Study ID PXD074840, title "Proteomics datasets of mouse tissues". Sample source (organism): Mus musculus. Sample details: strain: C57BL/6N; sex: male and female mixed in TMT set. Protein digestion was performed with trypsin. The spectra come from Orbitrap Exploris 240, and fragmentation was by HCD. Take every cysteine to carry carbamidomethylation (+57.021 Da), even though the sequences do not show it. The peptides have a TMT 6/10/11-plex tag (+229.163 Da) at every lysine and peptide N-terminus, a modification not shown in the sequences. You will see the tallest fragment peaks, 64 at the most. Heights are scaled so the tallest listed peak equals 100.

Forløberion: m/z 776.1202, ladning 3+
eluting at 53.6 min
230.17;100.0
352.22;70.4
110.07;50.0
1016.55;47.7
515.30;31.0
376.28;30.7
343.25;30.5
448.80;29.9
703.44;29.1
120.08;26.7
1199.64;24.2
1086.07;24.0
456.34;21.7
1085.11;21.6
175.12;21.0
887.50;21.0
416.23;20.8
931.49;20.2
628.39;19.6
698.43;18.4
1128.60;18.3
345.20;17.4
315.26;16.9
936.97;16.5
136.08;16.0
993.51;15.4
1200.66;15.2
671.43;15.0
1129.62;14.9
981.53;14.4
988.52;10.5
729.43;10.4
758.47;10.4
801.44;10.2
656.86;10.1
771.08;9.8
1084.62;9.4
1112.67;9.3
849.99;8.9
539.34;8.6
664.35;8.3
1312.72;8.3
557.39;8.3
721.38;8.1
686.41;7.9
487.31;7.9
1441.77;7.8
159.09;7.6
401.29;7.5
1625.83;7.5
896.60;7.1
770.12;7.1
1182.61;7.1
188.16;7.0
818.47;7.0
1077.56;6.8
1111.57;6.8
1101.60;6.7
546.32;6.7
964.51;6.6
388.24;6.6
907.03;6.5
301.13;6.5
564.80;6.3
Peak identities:
136.08: Y immonium
230.17: cleaved tag
345.20: b(1)
376.28: y(1)
388.24: a(2)
416.23: b(2)
448.80: y(3)²⁺
487.31: a(3)
515.30: b(3)
539.34: y(2)
628.39: b(4)
698.43: y(8)²⁺
729.43: b(5)
770.12: p-H2O³⁺
849.99: y(11)²⁺
896.60: y(3)
931.49: b(7)
988.52: b(8)
1101.60: b(9)
1112.67: y(5)
Putative peptide: DAVITSN(deam)GLLTDKYK 0.99
PTMs: deamidation on N7
Molecular formula: C96[13C]12H179N20[15N]3O32
Monoisotopic mass: 2325.3400 Da
Precursor mass error: -0.5 ppm
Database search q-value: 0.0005
Protein: Alpha-aminoadipic semialdehyde synthase, mitochondrial (Aass, Q99K67)
Protein positions: 446-460